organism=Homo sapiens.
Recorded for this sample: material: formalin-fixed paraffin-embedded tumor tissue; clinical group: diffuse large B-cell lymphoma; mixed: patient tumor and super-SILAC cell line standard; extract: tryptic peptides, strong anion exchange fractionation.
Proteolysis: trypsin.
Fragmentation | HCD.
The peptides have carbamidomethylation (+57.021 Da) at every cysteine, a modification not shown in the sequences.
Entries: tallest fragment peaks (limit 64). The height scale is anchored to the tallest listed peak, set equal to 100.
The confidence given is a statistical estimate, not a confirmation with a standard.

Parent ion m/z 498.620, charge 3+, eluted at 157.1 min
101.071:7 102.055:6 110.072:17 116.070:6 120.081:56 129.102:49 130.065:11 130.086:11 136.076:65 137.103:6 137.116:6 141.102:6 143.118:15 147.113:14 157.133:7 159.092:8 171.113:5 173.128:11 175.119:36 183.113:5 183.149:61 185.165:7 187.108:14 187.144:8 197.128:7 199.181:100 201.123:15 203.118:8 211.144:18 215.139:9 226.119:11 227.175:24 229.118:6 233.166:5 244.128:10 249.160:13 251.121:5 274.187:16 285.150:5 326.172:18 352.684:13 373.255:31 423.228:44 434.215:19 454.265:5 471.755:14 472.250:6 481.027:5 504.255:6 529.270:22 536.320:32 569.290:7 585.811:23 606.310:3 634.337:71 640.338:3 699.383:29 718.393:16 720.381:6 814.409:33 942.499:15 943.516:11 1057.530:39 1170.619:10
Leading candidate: LLPLDKDYYVVR, 99%
Mods: none; Elemental formula: C71H112N16O19; Theoretical neutral mass: 1492.8290 Da; Share of listed intensity explained: 63%; Cleavages seen: 10 of 11; From protein: Tyrosine-protein kinase JAK3 (JAK3, P52333); Position in protein: 973-984; Organism: Homo sapiens; Measured neutral mass: 1492.838 Da
Ions assigned: 199.181 -> a2; 634.337 -> y10^2; 136.076 -> imm Y; 183.149 -> int(LP-CO); 423.228 -> y10^3; 1057.530 -> y8; 175.119 -> y1; 814.409 -> y6; 536.320 -> y4; 373.255 -> y3; 699.383 -> y5; 227.175 -> b2; 585.811 -> y9^2; 529.270 -> y8^2; 326.172 -> int(PLD); 211.144 -> int(LP); 274.187 -> y2; 942.499 -> y7; 201.123 -> int(LD-CO); 471.755 -> y7^2; 1170.619 -> y9; 244.128 -> int(DK); 569.290 -> int(PLDKD); 229.118 -> int(LD); 454.265 -> int(PLDK)